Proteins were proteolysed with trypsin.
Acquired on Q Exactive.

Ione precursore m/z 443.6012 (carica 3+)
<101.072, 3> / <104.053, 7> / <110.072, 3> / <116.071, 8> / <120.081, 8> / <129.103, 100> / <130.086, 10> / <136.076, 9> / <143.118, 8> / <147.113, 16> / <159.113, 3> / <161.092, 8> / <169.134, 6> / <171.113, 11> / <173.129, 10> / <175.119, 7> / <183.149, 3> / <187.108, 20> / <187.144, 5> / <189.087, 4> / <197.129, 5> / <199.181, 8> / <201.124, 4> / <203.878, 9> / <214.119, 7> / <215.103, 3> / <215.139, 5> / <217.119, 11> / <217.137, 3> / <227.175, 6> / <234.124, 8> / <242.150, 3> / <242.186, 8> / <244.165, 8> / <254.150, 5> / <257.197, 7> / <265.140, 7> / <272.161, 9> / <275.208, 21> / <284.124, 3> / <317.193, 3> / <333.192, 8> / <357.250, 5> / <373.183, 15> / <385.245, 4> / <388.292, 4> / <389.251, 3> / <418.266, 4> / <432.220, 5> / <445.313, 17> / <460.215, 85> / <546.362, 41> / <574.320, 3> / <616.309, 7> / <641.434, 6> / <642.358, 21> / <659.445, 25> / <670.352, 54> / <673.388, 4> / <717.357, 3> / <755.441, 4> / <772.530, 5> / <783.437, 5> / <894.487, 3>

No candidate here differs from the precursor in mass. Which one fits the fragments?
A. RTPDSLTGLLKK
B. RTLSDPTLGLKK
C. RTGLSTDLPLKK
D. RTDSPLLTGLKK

(D)

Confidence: 0.99
Peak identities:
y1-H2O	129.103
b4	460.215
b6	670.352
y5	546.362
y6	659.445
a6	642.358
y2	275.208
y4	445.313
y1	147.113
b3	373.183
internal GL	171.113
y1-NH3	130.086
internal LTG	272.161
internal LK	242.186
internal LL-CO	199.181
internal GL-CO	143.118
y2-H2O	257.197
internal LL	227.175
y6-H2O	641.434
b7	783.437
internal LT-CO	187.144
internal LTG-H2O	254.150
internal LT	215.139
a4	432.220
internal LT-H2O	197.129
y7	772.530
a7	755.441
internal LLTG	385.245
y3	388.292